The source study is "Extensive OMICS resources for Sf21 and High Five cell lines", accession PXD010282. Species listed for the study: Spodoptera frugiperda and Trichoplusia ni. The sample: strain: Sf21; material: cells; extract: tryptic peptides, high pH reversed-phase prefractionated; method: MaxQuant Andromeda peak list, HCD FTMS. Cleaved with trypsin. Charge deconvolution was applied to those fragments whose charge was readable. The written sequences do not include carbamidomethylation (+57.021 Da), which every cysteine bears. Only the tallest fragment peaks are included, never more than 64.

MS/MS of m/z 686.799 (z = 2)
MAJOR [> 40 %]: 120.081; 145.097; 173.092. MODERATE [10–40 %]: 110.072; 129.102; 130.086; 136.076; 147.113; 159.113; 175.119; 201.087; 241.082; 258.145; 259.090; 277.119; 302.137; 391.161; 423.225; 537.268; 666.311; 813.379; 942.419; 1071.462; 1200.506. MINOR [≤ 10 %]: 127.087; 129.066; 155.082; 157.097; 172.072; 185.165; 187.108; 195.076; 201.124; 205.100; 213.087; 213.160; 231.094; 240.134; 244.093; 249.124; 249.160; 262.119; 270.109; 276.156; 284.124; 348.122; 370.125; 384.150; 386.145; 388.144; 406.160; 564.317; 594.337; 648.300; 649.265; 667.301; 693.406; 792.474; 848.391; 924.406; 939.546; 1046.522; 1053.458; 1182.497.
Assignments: 120.081 imm. F, 129.102 y1-H2O, 130.086 y1-NH3, 145.097 a2, 147.113 y1, 155.082 b2-H2O, 173.092 b2, 201.087 int(AE), 244.093 int(EN), 249.124 int(EF-CO), 258.145 y2-H2O, 262.119 int(NF), 276.156 y2, 277.119 int(EF), 284.124 b3-H2O, 302.137 b3, 391.161 int(FEN), 406.160 int(EEF), 423.225 y3, 537.268 y4, 648.300 y5-H2O, 666.311 y5, 813.379 y6, 924.406 y7-H2O, 942.419 y7, 1053.458 y8-H2O, 1071.462 y8, 1182.497 y9-H2O, 1200.506 y9
Assignment: TAEEEFENFEK
P(correct): 99%
Modifications: none | Cleavages seen: 9 of 10 | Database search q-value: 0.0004 | Order not fixed by the main ion series: T1-A2